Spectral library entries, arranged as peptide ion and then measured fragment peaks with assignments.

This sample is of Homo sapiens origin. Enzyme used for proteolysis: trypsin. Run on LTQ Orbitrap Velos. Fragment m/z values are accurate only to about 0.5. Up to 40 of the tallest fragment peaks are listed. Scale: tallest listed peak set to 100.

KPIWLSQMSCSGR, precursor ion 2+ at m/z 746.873
304.1 [3]
321.2 [10] [b3-H2O]
322.1 [3]
339.2 [4] [b3]
397.2 [3]
422.2 [2] [y4]
509.2 [7] [y5]
510.2 [4]
525.3 [8] [b4]
526.3 [3] [b4+i]
638.4 [14] [b5]
639.3 [4] [b5+i]
640.2 [8] [y6]
673.9 [2] [y12-H2O^2]
683.0 [32] [y12^2]
684.0 [2]
725.4 [6] [b6]
728.8 [4]
729.4 [9]
731.8 [2]
734.5 [2]
736.8 [4]
737.8 [97]
738.3 [100] [prec-H2O^2]
738.8 [24]
768.3 [7] [y7]
853.4 [4] [b7]
854.3 [2] [b7+i]
855.3 [29] [y8]
856.2 [10] [y8+i]
968.3 [19] [y9]
969.3 [7] [y9+i]
984.4 [4] [b8]
985.4 [3] [b8+i]
1154.4 [33] [y10]
1155.4 [19] [y10+i]
1267.5 [15] [y11]
1268.5 [9] [y11+i]
1364.5 [12] [y12]
1365.5 [7] [y12+i]
Match confidence: 99%

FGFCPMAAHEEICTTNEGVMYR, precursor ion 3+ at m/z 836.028
455.1 [17] [b4]
469.1 [44] [y3]
625.2 [49] [y5]
667.4 [26] [b12^2]
754.2 [26] [y6 or b7]
796.9 [77]
810.7 [18] [b15-H2O^2]
811.4 [24]
818.7 [38]
819.6 [19]
824.2 [78]
824.8 [53]
868.2 [52] [y7]
869.2 [25] [y7+i]
877.4 [21]
941.2 [32]
941.8 [35] [b17^2]
942.3 [19]
967.4 [57]
969.3 [21] [y8]
970.1 [23] [b18^2]
986.2 [100]
986.9 [50]
1019.2 [40] [b19^2]
1019.8 [35]
1020.3 [19]
1026.3 [47] [y18^2]
1027.0 [78]
1028.9 [71]
1029.5 [36]
1061.9 [44]
1062.5 [18]
1070.2 [19]
1077.8 [19] [y19^2]
1078.5 [50]
1084.8 [17]
1085.3 [21] [b20^2]
1085.8 [17]
1167.0 [29]
1173.4 [19] [y10]
Match confidence: 99%